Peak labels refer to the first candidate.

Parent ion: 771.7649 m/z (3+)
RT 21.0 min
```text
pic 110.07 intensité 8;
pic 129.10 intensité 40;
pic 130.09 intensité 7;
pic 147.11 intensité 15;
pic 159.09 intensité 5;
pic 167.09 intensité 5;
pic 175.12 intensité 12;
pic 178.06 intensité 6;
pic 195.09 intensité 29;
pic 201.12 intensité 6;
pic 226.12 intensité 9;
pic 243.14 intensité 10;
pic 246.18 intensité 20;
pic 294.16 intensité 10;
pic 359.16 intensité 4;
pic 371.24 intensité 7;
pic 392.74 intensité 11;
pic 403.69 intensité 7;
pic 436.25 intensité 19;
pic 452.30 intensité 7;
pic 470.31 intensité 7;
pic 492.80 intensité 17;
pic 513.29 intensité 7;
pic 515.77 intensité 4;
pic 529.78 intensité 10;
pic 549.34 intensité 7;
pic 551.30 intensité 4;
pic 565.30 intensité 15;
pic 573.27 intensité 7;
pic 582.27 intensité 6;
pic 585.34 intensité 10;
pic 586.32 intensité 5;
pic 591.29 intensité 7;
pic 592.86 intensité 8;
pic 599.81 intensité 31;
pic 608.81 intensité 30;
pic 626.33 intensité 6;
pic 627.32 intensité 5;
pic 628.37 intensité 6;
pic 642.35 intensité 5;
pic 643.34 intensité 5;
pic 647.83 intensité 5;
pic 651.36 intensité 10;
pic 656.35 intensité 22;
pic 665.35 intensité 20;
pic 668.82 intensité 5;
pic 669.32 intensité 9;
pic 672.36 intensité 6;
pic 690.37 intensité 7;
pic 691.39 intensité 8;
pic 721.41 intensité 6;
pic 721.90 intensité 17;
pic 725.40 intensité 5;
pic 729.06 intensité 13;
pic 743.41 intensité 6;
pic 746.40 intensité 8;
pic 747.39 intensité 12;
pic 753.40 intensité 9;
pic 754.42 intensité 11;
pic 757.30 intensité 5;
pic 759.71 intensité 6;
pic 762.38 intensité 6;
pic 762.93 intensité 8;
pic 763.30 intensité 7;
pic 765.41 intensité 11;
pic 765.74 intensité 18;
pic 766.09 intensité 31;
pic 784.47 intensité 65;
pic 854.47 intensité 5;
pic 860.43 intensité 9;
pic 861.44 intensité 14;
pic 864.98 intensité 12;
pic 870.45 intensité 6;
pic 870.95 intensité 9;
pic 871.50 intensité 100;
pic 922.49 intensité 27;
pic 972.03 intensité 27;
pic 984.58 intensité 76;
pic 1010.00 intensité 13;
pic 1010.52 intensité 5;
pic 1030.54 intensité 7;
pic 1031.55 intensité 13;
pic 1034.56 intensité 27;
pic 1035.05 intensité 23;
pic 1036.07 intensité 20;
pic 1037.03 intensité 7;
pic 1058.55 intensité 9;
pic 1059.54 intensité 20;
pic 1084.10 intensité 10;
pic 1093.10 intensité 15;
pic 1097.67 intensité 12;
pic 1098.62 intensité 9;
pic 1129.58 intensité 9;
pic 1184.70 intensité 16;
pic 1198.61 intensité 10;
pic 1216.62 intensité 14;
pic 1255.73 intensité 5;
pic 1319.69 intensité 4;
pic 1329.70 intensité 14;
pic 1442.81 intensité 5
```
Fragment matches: 147.11: y1 +K, 246.18: y2 +V, 784.47: y7, 392.74: y7^2+, 871.50: y8 +S, 436.25: y8^2+, 984.58: y9 +I, 492.80: y9^2+, 1097.67: y10 +I, 549.34: y10^2+, 1184.70: y11 +S, 592.86: y11^2+, 1255.73: y12 +A, 628.37: y12^2+, 721.41: y14^2+ +GE, 864.98: y17^2+ +SVT, 922.49: y18^2+ +D, 972.03: y19^2+ +V, 1036.07: y20^2+ +K, 1093.10: y21^2+ +N, 729.06: y21^3+, 243.14: b2 +KN, 371.24: b3 +K, 470.31: b4 +V, 585.34: b5 +D, 672.36: b6 +S, 1058.55: b10, 529.78: b10^2+, 1129.58: b11 +A, 565.30: b11^2+, 1216.62: b12 +S, 608.81: b12^2+, 1329.70: b13 +I, 665.35: b13^2+, 721.90: b14^2+ +I, 765.41: b15^2+ +S, 1034.56: b20^2+, 1084.10: b21^2+ +V, 129.10: y1-H2O, 130.09: y1-NH3, 762.93: y15-H2O^2+, 226.12: b2-NH3, 452.30: b4-H2O, 854.47: b8-H2O, 1198.61: b12-H2O, 599.81: b12-H2O^2+, 656.35: b13-H2O^2+, 766.09: precursor-NH3^3+, 201.12: internal-VT, 359.16: internal-TGEA
Proposed peptide: KNKVDSVTGEASIISPGRVEVK, probability 99%
Modified residues: none; Theoretical neutral mass: 2312.2700 Da; Precursor mass error: +1.3 ppm; Bonds covered: 15 of 21; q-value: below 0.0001; Protein's organism: Akkermansia muciniphila

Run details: The sample analysed here came from Akkermansia muciniphila ATCC BAA-835. Peptides were produced with trypsin as the protease. Run on Orbitrap Exploris 480, fragmented with HCD.